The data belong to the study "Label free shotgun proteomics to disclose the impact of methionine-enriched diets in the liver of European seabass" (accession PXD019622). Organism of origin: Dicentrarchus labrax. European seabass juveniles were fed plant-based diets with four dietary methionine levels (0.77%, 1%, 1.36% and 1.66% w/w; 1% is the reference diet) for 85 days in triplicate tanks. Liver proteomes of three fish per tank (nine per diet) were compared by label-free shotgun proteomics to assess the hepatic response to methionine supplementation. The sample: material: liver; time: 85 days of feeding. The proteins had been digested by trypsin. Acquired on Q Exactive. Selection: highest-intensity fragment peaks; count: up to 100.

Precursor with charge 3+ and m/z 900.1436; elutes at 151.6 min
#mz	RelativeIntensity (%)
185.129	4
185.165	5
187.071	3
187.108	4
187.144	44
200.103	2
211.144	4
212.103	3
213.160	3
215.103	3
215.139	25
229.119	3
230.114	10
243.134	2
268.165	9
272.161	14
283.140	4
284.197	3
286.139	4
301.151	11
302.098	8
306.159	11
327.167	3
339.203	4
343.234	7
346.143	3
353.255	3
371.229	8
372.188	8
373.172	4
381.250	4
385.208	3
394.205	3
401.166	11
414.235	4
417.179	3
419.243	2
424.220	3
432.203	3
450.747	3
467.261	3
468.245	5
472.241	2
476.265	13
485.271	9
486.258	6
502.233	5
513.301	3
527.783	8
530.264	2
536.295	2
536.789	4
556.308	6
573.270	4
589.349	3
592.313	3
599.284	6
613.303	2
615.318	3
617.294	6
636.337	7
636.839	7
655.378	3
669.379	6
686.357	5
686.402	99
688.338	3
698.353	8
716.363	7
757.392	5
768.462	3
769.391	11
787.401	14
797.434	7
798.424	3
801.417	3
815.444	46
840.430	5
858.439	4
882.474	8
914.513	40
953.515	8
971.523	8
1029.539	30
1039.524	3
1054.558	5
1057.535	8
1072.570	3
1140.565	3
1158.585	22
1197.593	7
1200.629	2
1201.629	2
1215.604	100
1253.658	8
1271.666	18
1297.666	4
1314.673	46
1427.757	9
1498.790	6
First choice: TLGVDMVALATQAIVGEDVEPLGLMR [99%]
PTMs: none
Elemental formula: C117H200N30O38S2
Theoretical neutral mass: 2697.4081 Da
Precursor mass error: +0.3 ppm
Bonds covered: 22 of 25
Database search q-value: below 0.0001
From protein: Multifunctional protein CAD (cad, A0A8C4HKD8)
Species: Dicentrarchus labrax
Observed mass: 2697.409 Da
Explained peaks: internal AL (185.129), internal IV-CO (185.165), internal GE (187.071), internal VD-CO (187.108), a2 (187.144), internal QA (200.103), internal PL (211.144), internal TQ-H2O (212.103), internal IV (213.160), internal VD (215.103), b2 (215.139), internal VE (229.119), internal TQ (230.114), internal PLG (268.165), b3 (272.161), internal ATQ-H2O (283.140), internal VAL (284.197), internal VGE (286.139), internal ATQ (301.151), internal GED (302.098), y2 (306.159), a4 (343.234), internal VDM (346.143), b4 (371.229), internal ATQA (372.188), internal PLGL (381.250), internal LGVD (385.208), internal VGED (401.166), internal LATQ (414.235), internal DMVA (417.179), y3 (419.243), b5-H2O (468.245), y4 (476.265), b5 (486.258), y5 (589.349), b6-H2O (599.284), b6 (617.294), y6-NH3 (669.379), y6 (686.402), b7-H2O (698.353), b7 (716.363), b8-H2O (769.391), b8 (787.401), y7-H2O (797.434), y7-NH3 (798.424), y7 (815.444), b9-H2O (882.474), y8 (914.513), b10-H2O (953.515), b10 (971.523), y9 (1029.539), b11-H2O (1054.558), b11 (1072.570), y10-H2O (1140.565), y10 (1158.585), y11-H2O (1197.593), b12 (1200.629), b12 isotope (1201.629), y11 (1215.604), b13-H2O (1253.658), b13 (1271.666), y12 (1314.673), y13 (1427.757), y14 (1498.790)